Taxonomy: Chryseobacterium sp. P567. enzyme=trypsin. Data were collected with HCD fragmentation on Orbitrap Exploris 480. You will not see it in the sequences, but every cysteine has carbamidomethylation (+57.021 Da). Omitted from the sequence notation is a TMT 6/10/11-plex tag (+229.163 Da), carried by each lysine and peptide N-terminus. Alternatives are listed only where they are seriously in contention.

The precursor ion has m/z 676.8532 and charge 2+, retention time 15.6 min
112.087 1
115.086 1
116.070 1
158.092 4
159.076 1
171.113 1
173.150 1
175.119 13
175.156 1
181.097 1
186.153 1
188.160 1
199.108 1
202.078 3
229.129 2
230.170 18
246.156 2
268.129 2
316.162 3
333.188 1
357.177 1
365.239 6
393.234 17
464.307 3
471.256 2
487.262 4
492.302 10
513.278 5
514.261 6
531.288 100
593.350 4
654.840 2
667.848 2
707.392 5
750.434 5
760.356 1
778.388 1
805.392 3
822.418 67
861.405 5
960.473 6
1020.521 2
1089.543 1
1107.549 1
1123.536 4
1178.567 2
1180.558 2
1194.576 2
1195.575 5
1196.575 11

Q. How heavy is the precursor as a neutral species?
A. 1351.692 Da. Working: subtract the proton mass 1.00728 from the m/z, then multiply by 2.

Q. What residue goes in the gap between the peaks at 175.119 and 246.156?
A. Spacing 71.037 -> alanine (A), residue mass 71.037.

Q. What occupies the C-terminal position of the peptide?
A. Arginine [R].

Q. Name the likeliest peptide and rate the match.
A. YVTNDPTSAR
Probability correct: 0.99

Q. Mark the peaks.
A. y1+ 175.12, y2+ 246.16, y3+ 333.19, y5+ 531.29, y7+ 760.36, y8+ 861.41, y9+ 960.47, b1+ 393.23, b2+ 492.30, b3+ 593.35, b4+ 707.39, b5+ 822.42, b7+ 1020.52, b8+ 1107.55, y1-NH3+ 158.09, y2-NH3+ 229.13, y3-NH3+ 316.16, y5-H2O+ 513.28, y5-NH3+ 514.26, b5-NH3+ 805.39, b8-H2O+ 1089.54, a1+ 365.24, a2+ 464.31, parent-H2O++ 667.85, SA internal 159.08, PT-CO internal 171.11, PT-H2O internal 181.10, PT internal 199.11, PTSA internal 357.18, Imm-R-NH3 112.09, cleaved tag 230.17

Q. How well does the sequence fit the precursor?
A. -1.2 ppm, based on a calculated m/z of 676.8540.